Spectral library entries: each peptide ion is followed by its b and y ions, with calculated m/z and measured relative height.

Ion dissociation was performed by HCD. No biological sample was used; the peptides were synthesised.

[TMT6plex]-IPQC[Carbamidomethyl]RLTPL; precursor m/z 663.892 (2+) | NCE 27
229.15	21	y2+
330.20	2	y3+
343.25	100	b1+
442.75	7	b5++
492.77	7	y8++
499.29	4	b6++
549.82	24	b7++
598.34	2	b8++
984.53	61	y8+
1098.63	4	b7+

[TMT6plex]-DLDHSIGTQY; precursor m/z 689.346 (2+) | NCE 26
182.08	2	y1+
310.14	25	y2+
345.20	5	b1+
399.20	51	b5++
411.19	9	y3+
455.75	19	b6++
458.28	4	b2+
468.21	10	y4+
484.26	43	b7++
534.78	37	b8++
573.31	39	b3+
581.29	16	y5+
598.81	100	b9++
668.33	7	y6+
710.37	47	b4+
797.40	53	b5+
805.38	5	y7+
910.48	47	b6+
967.50	26	b7+
1033.49	2	y9+
1068.55	20	b8+

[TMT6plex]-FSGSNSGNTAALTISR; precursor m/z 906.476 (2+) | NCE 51
175.12	100	y1+
262.15	25	y2+
375.24	11	y3+
377.24	63	b1+
464.27	41	b2+
476.28	7	y4+
521.29	53	b3+
589.37	3	y5+
608.32	47	b4+
660.40	6	y6+
722.37	63	b5+
731.44	4	y7+
809.40	28	b6+
866.42	39	b7+
980.46	27	b8+
1081.51	6	b9+